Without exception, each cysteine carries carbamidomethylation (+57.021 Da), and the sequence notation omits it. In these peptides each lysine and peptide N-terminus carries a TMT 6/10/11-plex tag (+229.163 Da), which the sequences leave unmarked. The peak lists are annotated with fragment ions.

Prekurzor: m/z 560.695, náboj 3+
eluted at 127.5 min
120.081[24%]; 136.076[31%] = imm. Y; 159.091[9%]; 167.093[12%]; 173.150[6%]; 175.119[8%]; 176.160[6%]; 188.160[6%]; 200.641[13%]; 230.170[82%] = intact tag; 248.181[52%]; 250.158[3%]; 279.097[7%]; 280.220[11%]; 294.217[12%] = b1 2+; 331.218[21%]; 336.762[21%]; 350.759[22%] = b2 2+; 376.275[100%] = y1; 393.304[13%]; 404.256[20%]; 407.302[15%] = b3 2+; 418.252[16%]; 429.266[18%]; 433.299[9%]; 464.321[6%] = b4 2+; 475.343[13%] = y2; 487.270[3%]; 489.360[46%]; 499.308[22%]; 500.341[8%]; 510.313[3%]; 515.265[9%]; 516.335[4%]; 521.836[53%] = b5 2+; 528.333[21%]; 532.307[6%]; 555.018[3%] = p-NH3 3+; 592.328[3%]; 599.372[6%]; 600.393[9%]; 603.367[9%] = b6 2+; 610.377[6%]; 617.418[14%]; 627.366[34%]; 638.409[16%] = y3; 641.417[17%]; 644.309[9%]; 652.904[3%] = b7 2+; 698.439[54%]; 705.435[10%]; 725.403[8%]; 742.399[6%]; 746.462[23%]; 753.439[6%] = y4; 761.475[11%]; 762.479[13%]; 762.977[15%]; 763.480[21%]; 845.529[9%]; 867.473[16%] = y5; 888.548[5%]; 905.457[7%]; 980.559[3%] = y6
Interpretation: KLINDYVK, 99%
Molecular formula: C70[13C]12H137N14[15N]3O19 | Calculated mass: 1679.0590 Da | Cleavages seen: 7 of 7 | From protein: Alpha-1-antichymotrypsin (SERPINA3, P01011) | Position in protein: 178-185 | Taxon: Homo sapiens

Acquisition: Sample species: Homo sapiens. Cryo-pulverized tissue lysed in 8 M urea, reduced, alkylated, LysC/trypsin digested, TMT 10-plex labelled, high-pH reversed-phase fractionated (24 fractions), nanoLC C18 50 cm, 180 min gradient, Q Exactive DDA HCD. Sample conditions: material: lung tissue; clinical group: never-smoker lung adenocarcinoma without EGFR or ALK alteration; extract: tryptic peptides, high-pH reversed-phase fraction, global proteome; fraction: 9. The digest was prepared with trypsin. Instrument used: Q Exactive. Fragmentation used: HCD.